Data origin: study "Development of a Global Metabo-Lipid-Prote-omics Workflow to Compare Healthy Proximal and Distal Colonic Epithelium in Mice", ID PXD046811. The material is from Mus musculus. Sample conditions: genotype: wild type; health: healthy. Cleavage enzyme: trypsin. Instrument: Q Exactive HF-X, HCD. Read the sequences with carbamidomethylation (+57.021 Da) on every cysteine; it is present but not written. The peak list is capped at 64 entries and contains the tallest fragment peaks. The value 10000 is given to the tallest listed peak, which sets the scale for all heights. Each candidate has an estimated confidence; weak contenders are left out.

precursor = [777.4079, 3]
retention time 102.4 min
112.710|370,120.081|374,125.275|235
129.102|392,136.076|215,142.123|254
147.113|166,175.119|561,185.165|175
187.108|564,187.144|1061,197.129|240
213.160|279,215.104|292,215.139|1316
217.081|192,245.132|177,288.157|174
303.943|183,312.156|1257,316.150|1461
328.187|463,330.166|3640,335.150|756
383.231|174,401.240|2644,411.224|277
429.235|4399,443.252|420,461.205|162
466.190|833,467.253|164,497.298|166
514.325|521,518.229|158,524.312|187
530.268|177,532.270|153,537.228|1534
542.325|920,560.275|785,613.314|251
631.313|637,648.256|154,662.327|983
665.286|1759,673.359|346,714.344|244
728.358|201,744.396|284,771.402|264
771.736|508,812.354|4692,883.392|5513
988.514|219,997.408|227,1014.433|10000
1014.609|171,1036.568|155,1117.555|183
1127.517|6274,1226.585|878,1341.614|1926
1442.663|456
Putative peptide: QMKLENVSVALEFLDHESIK
How sure: 0.90
Could also be: none found
PTMs: none
Precursor error: +1.3 ppm
Bond coverage: 5 of 19
Protein match: Filamin-B (Flnb, Q80X90)
Protein positions: 74-93
Organism: Mus musculus
Neutral mass: 2329.202 Da
Residues whose order the peaks leave open: Q1-V7, S8-L11, F13-L14, D15-I19
Annotated peaks:
120.081	Imm-F
129.102	y1-H2O
147.113	y1
728.358	y6
744.396	y13²⁺
771.402	precursor-H2O³⁺
771.736	precursor-NH3³⁺
988.514	y8
1117.555	y9
Likely co-fragmented peptide: ITDVIMAFQAMCR, charge 2, m/z 778.37; its peaks: y1 175.119, b2 215.139, b3 330.166, y2 335.150, b4 429.235, y3 466.190, y4 537.228, y5 665.286, b6 673.359, y6 812.354, y7 883.392, y8 1014.433, y9 1127.517, y10 1226.585, y11 1341.614, y12 1442.663